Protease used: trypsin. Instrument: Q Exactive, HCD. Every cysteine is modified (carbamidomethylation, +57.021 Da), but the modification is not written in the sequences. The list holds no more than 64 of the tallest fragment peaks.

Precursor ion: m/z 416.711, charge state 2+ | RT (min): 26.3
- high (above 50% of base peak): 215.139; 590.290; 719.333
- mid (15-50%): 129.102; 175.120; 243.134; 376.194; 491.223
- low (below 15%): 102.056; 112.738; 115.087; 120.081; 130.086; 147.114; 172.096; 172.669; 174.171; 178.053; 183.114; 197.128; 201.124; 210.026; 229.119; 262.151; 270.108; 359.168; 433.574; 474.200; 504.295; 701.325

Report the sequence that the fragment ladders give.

Precursor m/z = 416.711, charge = 2+, neutral mass = 831.407 Da.

Reading the y ions from the C-terminus, with water plus a proton (19.018) as the start:
y1 175.120: +156.102 = R
y2 262.151: +87.031 = S
y3 376.194: +114.043 = N
y4 491.223: +115.029 = D
y5 590.290: +99.067 = V
y6 719.333: +129.043 = E
Between the last y ion and the whole peptide (MH+): 113.08 = L/I

IEVDNSR, calculated mass 831.409 Da, is the peptide that was matched. Caveat: nothing in these steps tells L from I.

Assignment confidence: 99%
Identified fragments: 590.290 is y5 | 719.333 is y6 | 215.139 is a2 | 376.194 is y3 | 491.223 is y4 | 243.134 is b2 | 175.120 is y1 | 701.325 is y6-H2O | 229.119 is int. EV | 359.168 is y3-NH3 | 102.056 is E immonium | 201.124 is int. EV-CO | 474.200 is y4-NH3 | 262.151 is y2